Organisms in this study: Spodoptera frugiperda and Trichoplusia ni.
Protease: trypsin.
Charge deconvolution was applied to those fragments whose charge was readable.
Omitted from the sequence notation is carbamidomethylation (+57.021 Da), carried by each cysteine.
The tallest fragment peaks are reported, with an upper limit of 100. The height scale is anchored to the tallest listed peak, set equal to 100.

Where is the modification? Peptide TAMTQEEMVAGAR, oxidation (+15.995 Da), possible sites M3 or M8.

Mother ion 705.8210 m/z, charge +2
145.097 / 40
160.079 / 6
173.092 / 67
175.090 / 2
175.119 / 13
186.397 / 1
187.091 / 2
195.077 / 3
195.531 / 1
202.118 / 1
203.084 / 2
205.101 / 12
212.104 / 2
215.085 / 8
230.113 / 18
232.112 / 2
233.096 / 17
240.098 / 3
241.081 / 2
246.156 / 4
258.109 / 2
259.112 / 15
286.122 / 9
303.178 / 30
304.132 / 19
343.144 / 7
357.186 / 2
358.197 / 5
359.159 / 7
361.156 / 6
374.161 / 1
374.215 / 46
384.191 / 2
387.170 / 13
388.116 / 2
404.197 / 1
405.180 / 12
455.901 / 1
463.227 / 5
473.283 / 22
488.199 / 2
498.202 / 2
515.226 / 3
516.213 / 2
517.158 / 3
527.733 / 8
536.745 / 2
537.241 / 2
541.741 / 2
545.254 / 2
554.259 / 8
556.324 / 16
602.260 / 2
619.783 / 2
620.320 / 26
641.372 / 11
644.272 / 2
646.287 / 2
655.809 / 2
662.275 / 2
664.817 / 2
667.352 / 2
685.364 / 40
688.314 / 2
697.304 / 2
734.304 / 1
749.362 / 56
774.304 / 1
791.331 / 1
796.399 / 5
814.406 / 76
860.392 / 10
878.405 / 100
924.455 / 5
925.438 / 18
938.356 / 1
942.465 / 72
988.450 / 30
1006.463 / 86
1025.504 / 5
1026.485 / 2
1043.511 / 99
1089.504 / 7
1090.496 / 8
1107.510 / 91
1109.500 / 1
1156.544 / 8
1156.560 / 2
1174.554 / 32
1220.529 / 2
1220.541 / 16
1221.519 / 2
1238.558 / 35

The site is M8, and the peptide is written TAMTQEEM(ox)VAGAR. y8 at 878.405, y9 at 1006.463 and y10 at 1107.510 will fit M8 but will not fit M3.

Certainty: 0.99
Interpreted peaks: y1 = 175.12 | y2 = 246.16 | y3 = 303.18 | y4 = 374.22 | y5 = 473.28 | y6 = 620.32 | y7 = 749.36 | y8 = 878.41 | y9 = 1006.46 | y10 = 1107.51 | y10^2 = 554.26 | y11 = 1238.56 | y11^2 = 619.78 | b2 = 173.09 | b3 = 304.13 | b4 = 405.18 | b7 = 791.33 | b8 = 938.36 | y4-17 = 357.19 | y6-64 = 556.32 | y7-64 = 685.36 | y8-64 = 814.41 | y8-18 = 860.39 | y9-64 = 942.47 | y9-18 = 988.45 | y10-64 = 1043.51 | y10-18 = 1089.50 | y10-18^2 = 545.25 | y11-64 = 1174.55 | y11-18 = 1220.54 | y11-17 = 1221.52 | y12-18^2 = 646.29 | b3-18 = 286.12 | b4-18 = 387.17 | b5-18 = 515.23 | b5-17 = 516.21 | b6-18 = 644.27 | b7-17 = 774.30 | a2 = 145.10 | precursor-17^2 = 697.30 | internal AM-28 = 175.09 | internal TQ-28 = 202.12 | internal AM = 203.08 | internal MT-28 = 205.10 | internal TQ-18 = 212.10 | internal MT-18 = 215.09 | internal TQ = 230.11 | internal MT = 233.10 | internal QE-18 = 240.10 | internal QE = 258.11 | internal MTQ-18 = 343.14 | internal TQE = 359.16 | internal MTQ = 361.16 | internal TQEE = 488.20